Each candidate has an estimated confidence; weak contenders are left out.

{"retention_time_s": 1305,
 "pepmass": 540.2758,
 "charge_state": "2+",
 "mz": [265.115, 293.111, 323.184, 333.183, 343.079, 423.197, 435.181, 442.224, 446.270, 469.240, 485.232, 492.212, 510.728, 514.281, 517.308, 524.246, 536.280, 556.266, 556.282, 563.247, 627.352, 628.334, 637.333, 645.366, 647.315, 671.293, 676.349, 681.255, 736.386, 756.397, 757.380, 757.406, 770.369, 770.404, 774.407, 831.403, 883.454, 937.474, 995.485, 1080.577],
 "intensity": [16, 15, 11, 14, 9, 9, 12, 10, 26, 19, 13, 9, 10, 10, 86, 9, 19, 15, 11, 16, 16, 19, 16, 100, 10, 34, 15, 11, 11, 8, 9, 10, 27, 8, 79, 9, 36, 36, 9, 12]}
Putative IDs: {"AAYQ(deam)QALSAR": "99%"}
PTMs: deamidation on Q4 | Chemical formula: C46H74N14O16 | Theoretical neutral mass: 1078.5407 Da | Matched intensity: 57% | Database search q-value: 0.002 | Source protein: Peptide methionine sulfoxide reductase MsrA 1 (msrA1, Q9A9I6) | Taxon: Caulobacter vibrioides | Precursor neutral mass: 1078.537 Da | Order not fixed by the main ion series: S8-R10
Ion assignments: 293.111 -> int YQ(deam) | 323.184 -> y6²⁺ | 333.183 -> y3 | 435.181 -> b4 | 446.270 -> y4 | 469.240 -> y8²⁺ | 517.308 -> y5 | 563.247 -> b5 | 627.352 -> y6-H2O | 628.334 -> y6-NH3 | 645.366 -> y6 | 756.397 -> y7-H2O | 757.380 -> y7-NH3 | 774.407 -> y7 | 937.474 -> y8

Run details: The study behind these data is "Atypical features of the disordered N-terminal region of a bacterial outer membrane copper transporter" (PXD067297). The material is from Caulobacter vibrioides NA1000. Sample conditions: strain: NA1000; medium: PYE. Proteins were cut into peptides with trypsin. Acquisition instrument: timsTOF Pro.